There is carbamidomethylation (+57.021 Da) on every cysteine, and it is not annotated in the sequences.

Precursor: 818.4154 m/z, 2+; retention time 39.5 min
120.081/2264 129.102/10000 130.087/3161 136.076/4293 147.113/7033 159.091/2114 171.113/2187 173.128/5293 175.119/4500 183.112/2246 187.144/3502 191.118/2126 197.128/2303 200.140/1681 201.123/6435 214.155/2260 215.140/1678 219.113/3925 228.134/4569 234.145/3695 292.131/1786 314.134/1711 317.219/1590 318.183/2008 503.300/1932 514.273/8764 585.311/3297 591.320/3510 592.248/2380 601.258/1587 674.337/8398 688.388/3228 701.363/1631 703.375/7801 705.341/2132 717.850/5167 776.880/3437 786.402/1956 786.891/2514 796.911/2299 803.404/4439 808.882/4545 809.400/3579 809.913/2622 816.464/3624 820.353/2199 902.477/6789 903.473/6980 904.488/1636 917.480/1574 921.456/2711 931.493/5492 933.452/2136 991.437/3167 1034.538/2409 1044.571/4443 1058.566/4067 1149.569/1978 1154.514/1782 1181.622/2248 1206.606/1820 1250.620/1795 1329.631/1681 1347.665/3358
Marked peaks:
mz,ion
136.076,imm Y
175.119,y(1)
292.131,b(3)
514.273,y(10)-17^2
591.320,y(11)^2
592.248,b(5)
701.363,y(13)^2
703.375,y(7)
705.341,b(6)
809.400,precursor-18^2
816.464,y(8)
820.353,b(7)
931.493,y(9)
933.452,b(8)
1044.571,y(10)
1181.622,y(11)
Best hit: AYGYHLDIPSGTSVR
Est. probability: 0.90
Modifications: none | Chemical formula: C73H110N20O23 | Calculated monoisotopic mass: 1634.8053 Da | Explained intensity: 28% | Bond coverage: 8 of 14 | Precursor neutral mass: 1634.816 Da | Residues the ladder does not order: A1-Y2, P9-V14

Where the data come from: Peptides were generated by digestion with trypsin.